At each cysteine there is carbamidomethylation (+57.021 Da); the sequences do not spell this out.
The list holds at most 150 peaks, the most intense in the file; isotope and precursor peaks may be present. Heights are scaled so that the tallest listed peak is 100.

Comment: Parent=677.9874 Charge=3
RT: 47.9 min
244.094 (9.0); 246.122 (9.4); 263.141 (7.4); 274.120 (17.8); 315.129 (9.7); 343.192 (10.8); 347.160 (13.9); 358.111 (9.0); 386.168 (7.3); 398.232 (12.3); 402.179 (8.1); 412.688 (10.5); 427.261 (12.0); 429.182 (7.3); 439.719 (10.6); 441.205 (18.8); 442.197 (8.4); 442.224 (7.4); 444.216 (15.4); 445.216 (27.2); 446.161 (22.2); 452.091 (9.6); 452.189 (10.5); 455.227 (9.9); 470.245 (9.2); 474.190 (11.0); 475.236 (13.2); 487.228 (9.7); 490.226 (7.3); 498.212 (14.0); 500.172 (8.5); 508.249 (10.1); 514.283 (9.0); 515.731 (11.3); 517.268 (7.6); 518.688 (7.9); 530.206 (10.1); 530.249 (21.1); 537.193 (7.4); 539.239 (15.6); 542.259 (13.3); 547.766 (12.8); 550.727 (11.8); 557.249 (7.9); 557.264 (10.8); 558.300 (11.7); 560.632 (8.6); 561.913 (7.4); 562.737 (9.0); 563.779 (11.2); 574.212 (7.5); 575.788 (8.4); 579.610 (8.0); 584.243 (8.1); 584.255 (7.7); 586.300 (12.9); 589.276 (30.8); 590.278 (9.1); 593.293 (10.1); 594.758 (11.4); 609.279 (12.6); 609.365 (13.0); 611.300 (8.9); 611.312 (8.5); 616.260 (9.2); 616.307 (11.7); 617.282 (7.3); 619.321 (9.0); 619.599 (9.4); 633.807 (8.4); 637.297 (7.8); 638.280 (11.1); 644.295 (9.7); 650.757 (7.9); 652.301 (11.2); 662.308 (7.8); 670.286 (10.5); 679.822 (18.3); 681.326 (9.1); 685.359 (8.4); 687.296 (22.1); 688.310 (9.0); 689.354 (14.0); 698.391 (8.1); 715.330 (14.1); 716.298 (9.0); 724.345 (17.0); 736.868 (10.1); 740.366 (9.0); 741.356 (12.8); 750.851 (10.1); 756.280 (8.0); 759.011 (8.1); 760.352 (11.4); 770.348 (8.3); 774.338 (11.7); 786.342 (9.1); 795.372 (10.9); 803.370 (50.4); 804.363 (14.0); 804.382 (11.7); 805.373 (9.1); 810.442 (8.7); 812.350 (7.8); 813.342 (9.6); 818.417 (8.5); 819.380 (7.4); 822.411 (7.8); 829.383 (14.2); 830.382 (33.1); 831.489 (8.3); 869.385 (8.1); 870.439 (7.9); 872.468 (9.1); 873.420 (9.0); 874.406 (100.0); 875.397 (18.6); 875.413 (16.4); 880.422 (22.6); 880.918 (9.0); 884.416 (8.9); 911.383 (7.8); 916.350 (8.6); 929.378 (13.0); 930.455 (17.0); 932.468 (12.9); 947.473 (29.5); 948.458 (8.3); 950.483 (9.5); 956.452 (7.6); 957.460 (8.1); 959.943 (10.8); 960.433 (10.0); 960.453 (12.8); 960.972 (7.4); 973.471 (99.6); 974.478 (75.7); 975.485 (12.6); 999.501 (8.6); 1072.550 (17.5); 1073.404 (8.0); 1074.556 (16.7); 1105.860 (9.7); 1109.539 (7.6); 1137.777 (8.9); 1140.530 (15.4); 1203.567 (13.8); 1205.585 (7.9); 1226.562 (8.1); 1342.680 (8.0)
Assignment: LCGIAAENMVVADVYNHR [99%]
PTMs: only the fixed ones
Formula: C86H138N26O27S2
Theoretical neutral mass: 2030.9666 Da
Mass error: -12.9 ppm
Share of listed intensity explained: 33%
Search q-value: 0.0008
Precursor neutral mass: 2030.940 Da
Assignments: {"246.12": "a2", "274.12": "b2", "315.13": "internal AEN", "386.17": "internal AAEN", "402.18": "internal CGIA", "444.22": "b4", "558.30": "a6", "586.30": "b6", "589.28": "y4", "590.28": "y4 iso1", "593.29": "y10-H2O++", "715.33": "y12-NH3++", "750.85": "y13-NH3++", "786.34": "y6-NH3", "803.37": "y6", "812.35": "b8-NH3", "829.38": "b8", "874.41": "y7", "875.41": "y7 iso1", "956.45": "y8-NH3", "957.46": "y8-NH3 iso1", "959.94": "y17++", "960.43": "b9", "960.45": "y17++ iso1", "973.47": "y8", "974.48": "y8 iso1", "975.49": "y8 iso2", "1072.55": "y9", "1140.53": "b11-H2O", "1203.57": "y10"}

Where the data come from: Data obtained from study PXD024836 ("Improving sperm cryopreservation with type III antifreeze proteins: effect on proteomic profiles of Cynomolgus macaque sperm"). Sample conditions: organism: Macaca fascicularis; material: sperm. Proteins were cut into peptides with trypsin. What were the spectra measured on? timsTOF Pro.